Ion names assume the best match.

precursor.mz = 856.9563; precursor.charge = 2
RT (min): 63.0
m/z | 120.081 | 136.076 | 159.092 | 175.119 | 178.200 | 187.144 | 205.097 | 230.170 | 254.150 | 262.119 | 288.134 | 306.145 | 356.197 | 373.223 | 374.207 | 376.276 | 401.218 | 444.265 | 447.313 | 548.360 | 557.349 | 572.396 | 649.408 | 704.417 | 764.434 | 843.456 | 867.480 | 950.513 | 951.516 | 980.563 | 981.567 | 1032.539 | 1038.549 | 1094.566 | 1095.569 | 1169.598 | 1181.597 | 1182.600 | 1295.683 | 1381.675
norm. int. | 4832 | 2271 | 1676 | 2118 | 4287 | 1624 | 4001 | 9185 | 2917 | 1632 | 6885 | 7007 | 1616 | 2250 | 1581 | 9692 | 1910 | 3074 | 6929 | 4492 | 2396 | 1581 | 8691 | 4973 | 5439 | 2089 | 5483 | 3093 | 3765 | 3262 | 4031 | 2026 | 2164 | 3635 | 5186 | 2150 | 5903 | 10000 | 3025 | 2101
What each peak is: 376.28 y1, 230.17 tag ion, 649.41 y4, 306.15 b3, 447.31 y2, 288.13 b3-H2O, 1181.60 y9, 764.43 y5, 120.08 immonium F, 548.36 y3, 205.10 b2, 1094.57 y8, 950.51 y6, 401.22 b4-H2O, 159.09 immonium W
Assignment: FGTLLSGSWDTTAK[TMT6plex]
How sure: 0.99
Formula: C75[13C]4H122N17[15N]O24; Monoisotopic mass: 1711.8984 Da; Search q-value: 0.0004; Neutral mass: 1711.898 Da; Order not fixed by the main ion series: F1-G2, G7-S8

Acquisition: This sample is of Mus musculus origin. Experimental condition: run type: fraction series; material: liver; genotype: Hlcs floxed; time: 24 h fasted; tmt mix: eGFP-injected control and iCre-injected Hlcs liver knockout; fraction: 7. Digested with trypsin. Instrument: Orbitrap Fusion Lumos (fragmentation by HCD).